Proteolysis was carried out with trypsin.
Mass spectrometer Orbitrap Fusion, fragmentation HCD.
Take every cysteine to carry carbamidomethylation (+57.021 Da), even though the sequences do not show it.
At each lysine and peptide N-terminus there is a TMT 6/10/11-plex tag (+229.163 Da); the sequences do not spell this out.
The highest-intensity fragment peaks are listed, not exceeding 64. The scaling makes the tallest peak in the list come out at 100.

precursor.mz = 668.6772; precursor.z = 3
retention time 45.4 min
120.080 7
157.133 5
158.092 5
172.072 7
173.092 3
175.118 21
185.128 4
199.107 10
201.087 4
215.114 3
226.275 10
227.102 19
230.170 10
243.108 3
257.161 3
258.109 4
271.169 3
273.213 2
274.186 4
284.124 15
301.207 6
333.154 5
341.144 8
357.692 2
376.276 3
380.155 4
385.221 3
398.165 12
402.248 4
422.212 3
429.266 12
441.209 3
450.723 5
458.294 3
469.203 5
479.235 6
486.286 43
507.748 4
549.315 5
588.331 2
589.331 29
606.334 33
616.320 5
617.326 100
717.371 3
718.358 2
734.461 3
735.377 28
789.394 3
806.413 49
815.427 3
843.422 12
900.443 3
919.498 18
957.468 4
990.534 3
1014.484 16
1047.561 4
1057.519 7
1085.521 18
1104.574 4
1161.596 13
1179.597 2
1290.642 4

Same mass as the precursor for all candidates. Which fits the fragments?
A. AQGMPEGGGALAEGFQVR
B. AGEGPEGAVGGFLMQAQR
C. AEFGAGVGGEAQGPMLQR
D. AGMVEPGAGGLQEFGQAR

Pick A, AQGMPEGGGALAEGFQVR.

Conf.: 0.99
Ion assignments:
| m/z | ion |
|---|---|
| 175.118 | y1 |
| 274.186 | y2 |
| 402.248 | y3 |
| 549.315 | y4 |
| 606.334 | y5 |
| 735.377 | y6 |
| 806.413 | y7 |
| 919.498 | y8 |
| 990.534 | y9 |
| 1047.561 | y10 |
| 1104.574 | y11 |
| 1161.596 | y12 |
| 1290.642 | y13 |
| 301.207 | b1 |
| 429.266 | b2 |
| 486.286 | b3 |
| 617.326 | b4 |
| 843.422 | b6 |
| 900.443 | b7 |
| 957.468 | b8 |
| 1014.484 | b9 |
| 1085.521 | b10 |
| 158.092 | y1-17 |
| 257.161 | y2-17 |
| 385.221 | y3-17 |
| 717.371 | y6-18 |
| 789.394 | y7-17 |
| 273.213 | a1 |
| 458.294 | a3 |
| 589.331 | a4 |
| 815.427 | a6 |
| 157.133 | internal AL-28 |
| 172.072 | internal GGG |
| 173.092 | internal AE-28 |
| 185.128 | internal AL |
| 199.107 | internal PE-28 |
| 201.087 | internal AE |
| 227.102 | internal PE |
| 243.108 | internal GGGA |
| 258.109 | internal AEG |
| 284.124 | internal PEG |
| 333.154 | internal GFQ |
| 341.144 | internal PEGG |
| 398.165 | internal PEGGG |
| 469.203 | internal PEGGGA |
| 120.080 | imm F |
| 230.170 | tag ion |